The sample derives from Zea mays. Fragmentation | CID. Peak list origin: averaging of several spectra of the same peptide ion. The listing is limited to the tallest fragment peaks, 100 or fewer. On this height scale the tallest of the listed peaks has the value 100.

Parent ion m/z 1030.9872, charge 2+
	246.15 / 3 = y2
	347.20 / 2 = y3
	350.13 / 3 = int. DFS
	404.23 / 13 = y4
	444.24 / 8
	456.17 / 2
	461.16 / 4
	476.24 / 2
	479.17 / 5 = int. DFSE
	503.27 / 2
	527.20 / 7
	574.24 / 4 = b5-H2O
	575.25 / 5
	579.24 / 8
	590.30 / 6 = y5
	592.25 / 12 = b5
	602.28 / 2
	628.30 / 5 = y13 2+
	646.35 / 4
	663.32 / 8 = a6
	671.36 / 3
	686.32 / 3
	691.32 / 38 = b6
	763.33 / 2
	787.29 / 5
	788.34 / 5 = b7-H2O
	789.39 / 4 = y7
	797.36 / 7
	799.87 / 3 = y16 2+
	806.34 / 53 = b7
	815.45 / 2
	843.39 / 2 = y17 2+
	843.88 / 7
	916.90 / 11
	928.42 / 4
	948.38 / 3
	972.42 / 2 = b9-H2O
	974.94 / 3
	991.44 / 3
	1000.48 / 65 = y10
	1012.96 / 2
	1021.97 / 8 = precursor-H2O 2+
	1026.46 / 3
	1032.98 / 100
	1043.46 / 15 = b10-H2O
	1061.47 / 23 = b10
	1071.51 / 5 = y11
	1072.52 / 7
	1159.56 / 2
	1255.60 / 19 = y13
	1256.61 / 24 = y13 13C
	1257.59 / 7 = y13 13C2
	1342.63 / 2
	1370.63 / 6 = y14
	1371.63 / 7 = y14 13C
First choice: IDFSEVDPSAPGGQAWGTAR
Estimated confidence: near certain, 99%
Not ruled out: nothing close
Modified residues: none
Calculated mass: 2059.9599 Da
Backbone bonds with an ion: 12 of 19